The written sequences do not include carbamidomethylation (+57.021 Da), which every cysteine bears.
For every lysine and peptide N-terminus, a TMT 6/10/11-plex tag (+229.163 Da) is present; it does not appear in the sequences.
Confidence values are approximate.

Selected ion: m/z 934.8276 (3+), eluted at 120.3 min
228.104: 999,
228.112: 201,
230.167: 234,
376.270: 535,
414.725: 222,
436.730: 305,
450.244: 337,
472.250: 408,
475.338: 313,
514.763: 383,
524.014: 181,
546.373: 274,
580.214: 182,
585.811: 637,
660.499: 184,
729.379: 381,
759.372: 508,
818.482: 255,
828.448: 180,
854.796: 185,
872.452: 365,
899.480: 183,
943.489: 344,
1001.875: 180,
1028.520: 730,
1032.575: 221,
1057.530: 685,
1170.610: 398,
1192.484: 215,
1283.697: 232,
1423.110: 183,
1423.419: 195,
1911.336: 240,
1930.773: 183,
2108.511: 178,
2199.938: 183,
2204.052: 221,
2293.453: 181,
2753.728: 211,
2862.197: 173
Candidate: NVDSNLANLIMNEIVDNGTAVK
Reliability: very strong
Could also be: none in contention
Monoisotopic mass: 2801.4999 Da
Error: -13.9 ppm
Explained intensity: 38%
Bond coverage: 11 of 21
Source protein: Spastin (Spast, Q9QYY8)
Residues: 317-338
Measured neutral mass: 2801.461 Da
Peak identities: 376.270 [y1 +K] | 475.338 [y2 +V] | 546.373 [y3 +A] | 818.482 [y6 +NGT] | 1032.575 [y8 +VD] | 759.372 [b5] | 872.452 [b6 +L] | 943.489 [b7 +A] | 1057.530 [b8 +N] | 1170.610 [b9 +L] | 1283.697 [b10 +I] | 472.250 [int NLIM] | 230.167 [tag ion]

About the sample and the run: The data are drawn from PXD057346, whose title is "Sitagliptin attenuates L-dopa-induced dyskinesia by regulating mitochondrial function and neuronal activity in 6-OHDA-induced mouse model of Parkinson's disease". Biological source: Mus musculus. Experimental condition: run type: fraction series; material: striatum; mixed conditions: vehicle + L-dopa and sitagliptin + L-dopa; fraction: fraction 07. The proteins were cleaved with trypsin. Run on Orbitrap Exploris 240, fragmented with HCD.